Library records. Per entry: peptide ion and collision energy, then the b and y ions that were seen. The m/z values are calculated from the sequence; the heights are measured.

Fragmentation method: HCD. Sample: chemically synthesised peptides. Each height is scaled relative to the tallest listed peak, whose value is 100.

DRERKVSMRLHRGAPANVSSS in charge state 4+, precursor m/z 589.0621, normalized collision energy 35
106.0499(59%) <y1>
193.0819(82%) <y2>
279.1432(14%) <b4 2+>
280.1139(9%) <y3>
386.8769(9%) <b9 3+>
470.2578(5%) <b11 3+>
522.2916(5%) <b12 3+>
541.2987(100%) <b13 3+>
621.0077(27%) <b16 3+>
659.0220(91%) <b17 3+>
692.0448(23%) <b18 3+>
721.0555(18%) <b19 3+>
732.3522(27%) <y8>
750.0662(9%) <b20 3+>

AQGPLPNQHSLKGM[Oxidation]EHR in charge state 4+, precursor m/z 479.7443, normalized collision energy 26
175.1190(3%) <y1>
200.1030(26%) <b2>
257.1244(5%) <b3>
312.1779(5%) <y2>
387.1898(1%) <y6 2+>
451.5544(1%) <y11 3+>
483.9054(50%) <y12 3+>
487.2478(4%) <y8 2+>
521.6000(7%) <y13 3+>
553.9510(12%) <y14 3+>
555.7773(3%) <y9 2+>
572.9581(65%) <y15 3+>
619.8066(3%) <y10 2+>
645.2773(3%) <y5>
676.8281(4%) <y11 2+>
725.3544(100%) <y12 2+>
773.3723(2%) <y6>
781.8964(11%) <y13 2+>

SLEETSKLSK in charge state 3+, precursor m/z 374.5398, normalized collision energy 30
147.1128(44%) <y1>
201.1234(44%) <b2>
234.1448(70%) <y2>
281.6816(8%) <y5 2+>
332.2054(40%) <y6 2+>
347.2289(54%) <y3>
396.7267(12%) <y7 2+>
461.2480(26%) <y8 2+>
475.3239(28%) <y4>
517.7900(8%) <y9 2+>
562.3559(58%) <y5>
663.4036(100%) <y6>
775.3832(12%) <b7>
792.4462(38%) <y7>
921.4888(12%) <y8>

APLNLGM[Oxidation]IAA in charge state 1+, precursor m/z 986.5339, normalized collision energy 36
161.0921(4%) <y2>
169.0972(60%) <b2>
274.1761(4%) <y3>
282.1812(32%) <b3>
396.2242(100%) <b4>
509.3082(35%) <b5>
566.3297(19%) <b6>
713.3651(16%) <b7>
826.4492(2%) <b8>

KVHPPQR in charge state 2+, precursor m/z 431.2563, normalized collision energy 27
175.1190(3%) <y1>
228.1707(4%) <b2>
249.1452(10%) <y4 2+>
317.6746(70%) <y5 2+>
365.2296(24%) <b3>
367.2088(6%) <y6 2+>
400.2303(6%) <y3>
497.2831(100%) <y4>
634.3420(24%) <y5>
687.3937(1%) <b6>
733.4104(6%) <y6>

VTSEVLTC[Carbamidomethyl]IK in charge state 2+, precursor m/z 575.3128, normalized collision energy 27
147.1128(12%) <y1>
201.1234(41%) <b2>
417.1980(11%) <b4>
420.2275(11%) <y3>
475.2548(4%) <y8 2+>
516.2664(5%) <b5>
521.2752(26%) <y4>
525.7786(3%) <y9 2+>
634.3593(43%) <y5>
733.4277(28%) <y6>
862.4703(11%) <y7>
949.5023(100%) <y8>
1050.5499(19%) <y9>

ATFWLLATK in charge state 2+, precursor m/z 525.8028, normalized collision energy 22
147.1128(4%) <y1>
173.0921(39%) <b2>
248.1605(8%) <y2>
319.1976(16%) <y3>
320.1605(4%) <b3>
432.2816(19%) <y4>
439.7604(100%) <y7 2+>
490.2842(12%) <y8 2+>
506.2398(6%) <b4>
545.3657(38%) <y5>
619.3239(6%) <b5>
731.4450(67%) <y6>
803.4450(2%) <b7>
878.5134(78%) <y7>
979.5612(4%) <y8>

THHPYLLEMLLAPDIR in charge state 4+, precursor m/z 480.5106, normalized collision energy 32
175.1190(11%) <y1>
239.1139(4%) <b2>
250.6450(39%) <y4 2+>
286.1635(5%) <y5 2+>
288.2030(100%) <y2>
318.6481(2%) <b5 2+>
375.1901(9%) <b6 2+>
376.1728(13%) <b3>
403.2299(14%) <y3>
431.7321(16%) <b7 2+>
496.2534(68%) <b8 2+>
500.2827(64%) <y4>
561.7737(36%) <b9 2+>
571.3198(33%) <y5>
618.3157(12%) <b10 2+>
636.2889(5%) <b5>
674.8577(1%) <b11 2+>
684.4039(21%) <y6>
749.3729(13%) <b6>
797.4880(2%) <y7>
862.4570(7%) <b7>
991.4996(37%) <b8>
1122.5400(20%) <b9>
1235.6241(4%) <b10>

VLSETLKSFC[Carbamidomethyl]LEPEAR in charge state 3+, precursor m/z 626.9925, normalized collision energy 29
175.1190(3%) <y1>
213.1598(29%) <b2>
236.6293(5%) <y4 2+>
246.1561(12%) <y2>
300.1918(4%) <b3>
375.1987(1%) <y3>
472.2514(40%) <y4>
601.2940(13%) <y5>
618.8057(11%) <y10 2+>
675.3477(7%) <y11 2+>
714.3781(10%) <y6>
725.8716(14%) <y12 2+>
790.3929(9%) <y13 2+>
833.9089(100%) <y14 2+>
874.4088(8%) <y7>
890.4509(13%) <y15 2+>
1021.4772(6%) <y8>
1108.5092(19%) <y9>
1236.6041(5%) <y10>

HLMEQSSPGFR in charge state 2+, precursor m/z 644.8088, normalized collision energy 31
175.1190(7%) <y1>
251.1503(72%) <b2>
382.1907(6%) <b3>
476.2616(10%) <y4>
511.2333(6%) <b4>
563.2936(5%) <y5>
639.2919(3%) <b5>
650.3256(12%) <y6>
726.3239(1%) <b6>
778.3842(16%) <y7>
813.3560(2%) <b7>
907.4268(25%) <y8>
1038.4673(100%) <y9>
1151.5514(31%) <y10>

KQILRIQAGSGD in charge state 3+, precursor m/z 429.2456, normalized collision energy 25
134.0448(89%) <y1>
191.0663(42%) <y2>
257.1608(2%) <b2>
278.0983(5%) <y3>
370.2449(2%) <b3>
440.7900(14%) <b7 2+>
476.3085(12%) <b8 2+>
504.8193(29%) <b9 2+>
548.3353(63%) <b10 2+>
576.8460(100%) <b11 2+>
639.4301(1%) <b5>
880.5727(3%) <b7>

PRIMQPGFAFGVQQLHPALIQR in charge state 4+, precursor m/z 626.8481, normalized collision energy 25
175.1190(1%) <y1>
303.1775(1%) <y2>
313.6758(11%) <b5 2+>
349.2214(2%) <y6 2+>
362.2021(4%) <b6 2+>
390.7129(25%) <b7 2+>
416.2616(2%) <y3>
417.7509(2%) <y7 2+>
434.9262(1%) <y11 3+>
464.2471(36%) <b8 2+>
474.2929(2%) <y8 2+>
498.2857(7%) <b4>
499.7657(32%) <b9 2+>
502.9562(20%) <y13 3+>
526.6352(4%) <y14 3+>
538.3222(3%) <y9 2+>
573.2999(9%) <b10 2+>
575.6580(3%) <y15 3+>
601.8106(5%) <b11 2+>
602.3515(16%) <y10 2+>
626.3443(45%) <b5>
627.0161(48%) <y17 3+>
651.3448(2%) <b12 2+>
651.8857(15%) <y11 2+>
680.3964(100%) <y12 2+>
697.4355(24%) <y6>
753.9306(93%) <y13 2+>
779.4034(1%) <b14 2+>
780.4185(28%) <b7>
789.4492(60%) <y14 2+>
834.4944(11%) <y7>
862.9834(17%) <y15 2+>
891.4941(8%) <y16 2+>
927.4869(14%) <b8>
940.0205(10%) <y17 2+>
947.5785(3%) <y8>
998.5240(17%) <b9>
1075.6371(2%) <y9>

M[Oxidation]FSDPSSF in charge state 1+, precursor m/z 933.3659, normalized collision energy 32
253.1183(15%) <y2>
295.1111(64%) <b2>
382.1431(22%) <b3>
437.2031(100%) <y4>
497.1701(35%) <b4>
552.2300(8%) <y5>
681.2549(10%) <b6>

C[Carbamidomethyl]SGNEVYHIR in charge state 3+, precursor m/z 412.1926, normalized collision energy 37
175.1190(53%) <y1>
213.1346(23%) <y3 2+>
248.0699(8%) <b2>
288.2030(38%) <y2>
294.6663(14%) <y4 2+>
305.0914(4%) <b3>
344.2005(2%) <y5 2+>
419.1343(6%) <b4>
425.2619(59%) <y3>
494.2540(1%) <y8 2+>
548.1769(7%) <b5>
588.3253(100%) <y4>
687.3937(32%) <y5>
816.4363(15%) <y6>
930.4792(1%) <y7>